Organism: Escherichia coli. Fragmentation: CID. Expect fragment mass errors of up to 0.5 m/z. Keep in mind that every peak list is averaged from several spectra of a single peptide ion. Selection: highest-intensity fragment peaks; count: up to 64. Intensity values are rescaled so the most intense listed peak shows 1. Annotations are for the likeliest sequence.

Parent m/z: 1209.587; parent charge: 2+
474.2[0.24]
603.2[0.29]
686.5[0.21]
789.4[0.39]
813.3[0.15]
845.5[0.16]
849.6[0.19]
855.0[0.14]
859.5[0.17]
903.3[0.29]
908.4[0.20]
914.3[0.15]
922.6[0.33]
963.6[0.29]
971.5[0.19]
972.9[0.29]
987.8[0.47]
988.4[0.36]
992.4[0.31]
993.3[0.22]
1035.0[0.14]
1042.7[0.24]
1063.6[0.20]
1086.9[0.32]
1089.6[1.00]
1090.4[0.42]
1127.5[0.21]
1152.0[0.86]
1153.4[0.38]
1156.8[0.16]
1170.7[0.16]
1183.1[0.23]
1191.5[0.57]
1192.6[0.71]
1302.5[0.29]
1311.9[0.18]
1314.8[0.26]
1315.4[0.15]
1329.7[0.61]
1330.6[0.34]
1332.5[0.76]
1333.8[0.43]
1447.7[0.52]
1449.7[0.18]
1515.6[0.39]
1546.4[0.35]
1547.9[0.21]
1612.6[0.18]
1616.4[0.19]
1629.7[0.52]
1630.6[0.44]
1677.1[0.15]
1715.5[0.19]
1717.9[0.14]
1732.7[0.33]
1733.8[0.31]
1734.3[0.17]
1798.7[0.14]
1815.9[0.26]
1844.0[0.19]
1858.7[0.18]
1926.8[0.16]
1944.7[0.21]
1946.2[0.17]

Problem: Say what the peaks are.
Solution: 1089.6 [y9]; 1152.0 [y20^2+]; 1332.5 [y11]; 1329.7 [b12]; 1447.7 [y12]; 1629.7 [b14]; 987.8 [y17^2+]; 1630.6 [b14 iso1]; 1090.4 [y9 iso1]; 1515.6 [b13]; 789.4 [y7]; 1546.4 [y13]; 1330.6 [b12 iso1]; 1732.7 [y15]; 1733.8 [y15 iso1]; 972.9 [b17^2+]; 903.3 [y8]; 603.2 [y5]; 1815.9 [b16]; 474.2 [y4]; 1944.7 [b17]; 686.5 [b6]; 908.4 [b16^2+]; 971.5 [b9]; 1612.6 [b14-NH3]; 1926.8 [b17-H2O]; 1798.7 [b16-NH3]

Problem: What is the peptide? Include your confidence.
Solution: DTVEIQGEVDKDWNSVEIDVK, very strong

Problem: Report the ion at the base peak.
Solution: You are looking at y9 at m/z 1089.6, which corresponds to the last 9 residues (WNSVEIDVK), charge 1+.

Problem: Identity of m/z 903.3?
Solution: m/z 903.3 is due to y8, that is, the last 8 residues (NSVEIDVK), charge 1+.

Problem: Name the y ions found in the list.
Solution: y4, y5, y7, y8, y9, y11, y12, y13, y15, y17 and y20.

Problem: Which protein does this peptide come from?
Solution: Protein YgiW (ygiW, P0ADU5), residues 103 to 123.